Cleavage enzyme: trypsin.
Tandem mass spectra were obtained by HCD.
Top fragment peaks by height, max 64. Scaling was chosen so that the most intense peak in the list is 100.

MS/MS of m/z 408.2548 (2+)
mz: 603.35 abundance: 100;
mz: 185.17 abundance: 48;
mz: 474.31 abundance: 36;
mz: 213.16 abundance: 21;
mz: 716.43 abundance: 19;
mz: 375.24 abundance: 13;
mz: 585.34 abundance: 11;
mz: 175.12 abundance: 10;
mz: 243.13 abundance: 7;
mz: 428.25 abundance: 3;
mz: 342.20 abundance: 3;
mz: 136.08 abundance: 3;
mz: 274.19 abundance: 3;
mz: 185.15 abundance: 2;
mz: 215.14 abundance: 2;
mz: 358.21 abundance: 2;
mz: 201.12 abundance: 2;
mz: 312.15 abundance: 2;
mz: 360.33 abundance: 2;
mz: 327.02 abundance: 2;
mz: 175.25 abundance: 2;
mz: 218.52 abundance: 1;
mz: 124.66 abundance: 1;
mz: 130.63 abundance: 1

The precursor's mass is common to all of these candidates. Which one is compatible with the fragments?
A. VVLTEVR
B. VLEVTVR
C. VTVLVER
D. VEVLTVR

Select B (VLEVTVR). Match counts for b and y ions: 3 for A, 8 for B, 3 for C and 4 for D.

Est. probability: 0.99
Peak annotations: 603.35 = y5, 185.17 = a2, 474.31 = y4, 213.16 = b2, 716.43 = y6, 375.24 = y3, 585.34 = y5-H2O, 175.12 = y1, 243.13 = int LE, 342.20 = b3, 274.19 = y2, 215.14 = int LE-CO, 358.21 = y3-NH3, 201.12 = int VT